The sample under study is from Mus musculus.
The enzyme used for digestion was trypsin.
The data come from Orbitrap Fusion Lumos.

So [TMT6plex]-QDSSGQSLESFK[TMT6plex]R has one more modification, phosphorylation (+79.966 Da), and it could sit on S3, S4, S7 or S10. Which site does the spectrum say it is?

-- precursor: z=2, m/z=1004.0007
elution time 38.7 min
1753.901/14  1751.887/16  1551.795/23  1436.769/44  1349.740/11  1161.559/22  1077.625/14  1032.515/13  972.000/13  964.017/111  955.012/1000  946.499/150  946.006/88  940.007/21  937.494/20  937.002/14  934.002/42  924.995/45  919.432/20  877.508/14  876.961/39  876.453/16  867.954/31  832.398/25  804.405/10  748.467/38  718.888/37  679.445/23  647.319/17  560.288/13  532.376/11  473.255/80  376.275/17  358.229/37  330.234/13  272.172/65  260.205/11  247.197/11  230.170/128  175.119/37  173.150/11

Judged by b7 at 919.432, b8 at 1032.515 and b9 at 1161.559, the fit is to S10 and not to S7. What is seen for b6 at 832.398, b7 at 919.432 and b9 at 1161.559 fits S10 and does not fit S4. For b6 at 832.398, b7 at 919.432 and b9 at 1161.559, S10 gives a match and placement on S3 gives none. The answer is S10, corresponding to [TMT6plex]-QDSSGQSLES[Phospho]FK[TMT6plex]R.

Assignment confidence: 99%
Identified fragments:
| m/z | ion |
|---|---|
| 175.119 | y1 |
| 230.170 | whole tag |
| 330.234 | a1 |
| 358.229 | b1 |
| 473.255 | b2 |
| 532.376 | y2 |
| 560.288 | b3 |
| 647.319 | b4 |
| 679.445 | y3 |
| 718.888 | y11-H3PO4++ |
| 748.467 | y4-H3PO4 |
| 804.405 | a6 |
| 832.398 | b6 |
| 867.954 | b12-H3PO4++ |
| 877.508 | y5-H3PO4 |
| 919.432 | b7 |
| 955.012 | prec-H3PO4++ |
| 1032.515 | b8 |
| 1077.625 | y7-H3PO4 |
| 1161.559 | b9 |
| 1349.740 | y10-H3PO4 |
| 1436.769 | y11-H3PO4 |
| 1551.795 | y12-H3PO4 |